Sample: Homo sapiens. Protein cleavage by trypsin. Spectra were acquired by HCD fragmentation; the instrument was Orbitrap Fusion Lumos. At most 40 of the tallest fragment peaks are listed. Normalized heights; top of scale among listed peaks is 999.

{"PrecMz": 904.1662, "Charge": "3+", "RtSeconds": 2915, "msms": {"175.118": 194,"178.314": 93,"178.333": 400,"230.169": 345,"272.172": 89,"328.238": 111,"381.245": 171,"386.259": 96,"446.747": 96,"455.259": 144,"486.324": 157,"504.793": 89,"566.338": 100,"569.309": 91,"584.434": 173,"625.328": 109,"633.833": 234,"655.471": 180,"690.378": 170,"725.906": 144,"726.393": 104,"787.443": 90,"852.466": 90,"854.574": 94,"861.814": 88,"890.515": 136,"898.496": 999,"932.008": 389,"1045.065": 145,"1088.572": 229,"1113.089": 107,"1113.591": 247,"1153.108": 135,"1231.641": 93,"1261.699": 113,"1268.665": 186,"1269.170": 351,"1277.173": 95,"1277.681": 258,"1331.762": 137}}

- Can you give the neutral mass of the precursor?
  Result 2709.477 Da; calc: (m/z − 1.00728) × 3.

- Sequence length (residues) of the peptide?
  Peptide length = 19 residues.

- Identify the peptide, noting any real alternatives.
  QK[+229.1629]HSQAVEELAEQLEQTK[+229.1629]R (prob. 0.99)

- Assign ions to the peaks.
  175.118	y1
381.245	y4^2+
890.515	y5
566.338	y7^2+
1331.762	y9
787.443	y11^2+
1113.089	y17^2+
486.324	b2
455.259	b6^2+
504.793	b7^2+
569.309	b8^2+
633.833	b9^2+
690.378	b10^2+
446.747	b6-17^2+
625.328	b9-17^2+
898.496	prec-17^3+
230.169	cleaved tag
1113.591	y17^2+ M+1